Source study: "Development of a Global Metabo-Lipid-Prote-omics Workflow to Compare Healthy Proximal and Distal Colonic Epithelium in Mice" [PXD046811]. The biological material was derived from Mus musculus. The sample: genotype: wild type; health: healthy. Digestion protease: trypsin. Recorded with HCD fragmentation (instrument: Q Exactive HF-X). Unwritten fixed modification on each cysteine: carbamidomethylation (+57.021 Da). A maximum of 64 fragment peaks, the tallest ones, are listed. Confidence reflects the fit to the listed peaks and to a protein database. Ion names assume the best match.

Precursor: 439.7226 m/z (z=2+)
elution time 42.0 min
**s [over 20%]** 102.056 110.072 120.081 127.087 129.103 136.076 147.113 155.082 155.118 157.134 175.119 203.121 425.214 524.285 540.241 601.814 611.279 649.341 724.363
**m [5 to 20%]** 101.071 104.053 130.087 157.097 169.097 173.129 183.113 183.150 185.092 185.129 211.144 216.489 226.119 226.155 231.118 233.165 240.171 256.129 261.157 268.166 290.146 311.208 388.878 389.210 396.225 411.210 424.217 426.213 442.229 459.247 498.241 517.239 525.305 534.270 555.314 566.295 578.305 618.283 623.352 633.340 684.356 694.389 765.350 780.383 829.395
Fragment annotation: a2 127.087, imm(Y) 136.076, b2 155.082, y1 175.119, a3 240.171, b3 268.166, y7++ 411.210, y3 425.214, y4 540.241, y5 611.279, y6 724.363
Match: GPLADSYR 99%
PTMs: none
Elemental formula: C38H59N11O13
Explained intensity: 39%
Peptide ends: one end was not made by the enzyme
Order taken from the database: S6-Y7